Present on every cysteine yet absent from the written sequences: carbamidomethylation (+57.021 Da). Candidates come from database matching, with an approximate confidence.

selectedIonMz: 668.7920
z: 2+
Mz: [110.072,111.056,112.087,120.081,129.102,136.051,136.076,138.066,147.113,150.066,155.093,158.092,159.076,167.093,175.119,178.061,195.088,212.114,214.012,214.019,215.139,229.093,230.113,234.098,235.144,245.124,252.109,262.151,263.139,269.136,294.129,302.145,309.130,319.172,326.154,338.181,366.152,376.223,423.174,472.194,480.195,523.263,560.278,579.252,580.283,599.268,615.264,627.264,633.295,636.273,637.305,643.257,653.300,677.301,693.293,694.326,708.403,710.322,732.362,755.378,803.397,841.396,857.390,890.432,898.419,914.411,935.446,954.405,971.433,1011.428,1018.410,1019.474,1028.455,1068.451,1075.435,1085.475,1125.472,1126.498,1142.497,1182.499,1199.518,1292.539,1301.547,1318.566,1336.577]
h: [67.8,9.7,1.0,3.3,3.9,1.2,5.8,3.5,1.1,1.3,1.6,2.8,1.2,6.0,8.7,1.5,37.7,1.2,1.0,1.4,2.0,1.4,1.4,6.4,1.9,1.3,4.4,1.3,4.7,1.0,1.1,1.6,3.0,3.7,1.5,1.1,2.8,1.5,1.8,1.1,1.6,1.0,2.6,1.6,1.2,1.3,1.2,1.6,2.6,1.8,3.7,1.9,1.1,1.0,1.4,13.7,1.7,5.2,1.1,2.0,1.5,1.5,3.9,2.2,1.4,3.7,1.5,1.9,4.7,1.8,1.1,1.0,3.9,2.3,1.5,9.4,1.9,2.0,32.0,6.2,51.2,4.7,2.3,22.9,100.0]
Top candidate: not identified

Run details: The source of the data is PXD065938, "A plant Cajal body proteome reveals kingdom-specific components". Sample source (organism): Nicotiana benthamiana. Sample conditions: material: leaf; extract: streptavidin-enriched biotinylated proteins; treatment: biotin labelling; method: Q Exactive HF, top7; pooled peak list. The proteins had been digested by trypsin. Fragments with a clear isotope pattern were recalculated as singly charged ions.